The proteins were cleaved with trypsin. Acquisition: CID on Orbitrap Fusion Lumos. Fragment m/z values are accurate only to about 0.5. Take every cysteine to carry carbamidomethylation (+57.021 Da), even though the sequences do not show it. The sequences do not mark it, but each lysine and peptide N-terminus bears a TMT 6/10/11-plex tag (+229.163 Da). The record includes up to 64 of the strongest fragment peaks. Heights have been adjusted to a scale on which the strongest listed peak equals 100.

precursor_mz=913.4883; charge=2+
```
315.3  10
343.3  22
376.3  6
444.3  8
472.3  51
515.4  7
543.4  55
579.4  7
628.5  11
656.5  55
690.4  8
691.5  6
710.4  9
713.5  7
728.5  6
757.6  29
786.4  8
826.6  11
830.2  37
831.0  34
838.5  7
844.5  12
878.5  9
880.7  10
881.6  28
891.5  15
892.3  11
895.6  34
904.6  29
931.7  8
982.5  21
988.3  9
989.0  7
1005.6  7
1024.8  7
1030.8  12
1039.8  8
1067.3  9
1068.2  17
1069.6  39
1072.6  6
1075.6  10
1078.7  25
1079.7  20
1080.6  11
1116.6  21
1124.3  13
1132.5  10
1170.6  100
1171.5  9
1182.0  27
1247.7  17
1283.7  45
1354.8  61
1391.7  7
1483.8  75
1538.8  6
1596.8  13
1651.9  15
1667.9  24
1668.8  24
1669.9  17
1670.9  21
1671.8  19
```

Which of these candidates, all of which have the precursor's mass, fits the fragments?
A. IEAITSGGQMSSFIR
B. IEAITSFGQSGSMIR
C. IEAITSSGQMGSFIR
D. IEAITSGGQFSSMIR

IEAITSSGQMGSFIR, option C. Totals of matched b and y ions: 15 for A, 14 for B, 23 for C and 14 for D.

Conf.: firm
Explained peaks: 315.3 [a_1], 343.3 [b_1], 444.3 [a_2], 472.3 [b_2], 515.4 [a_3], 543.4 [b_3], 579.4 [y_5], 628.5 [a_4], 656.5 [b_4], 710.4 [y_6], 757.6 [b_5], 826.6 [b_6-H2O], 838.5 [y_7], 844.5 [b_6], 878.5 [y_8-NH3], 895.6 [y_8], 904.6 [precursor-H2O^2], 931.7 [b_7], 982.5 [y_9], 1069.6 [y_10], 1116.6 [b_9], 1170.6 [y_11], 1171.5 [y_11 isotope], 1247.7 [b_10], 1283.7 [y_12], 1354.8 [y_13], 1391.7 [b_12], 1483.8 [y_14], 1538.8 [b_13], 1651.9 [b_14]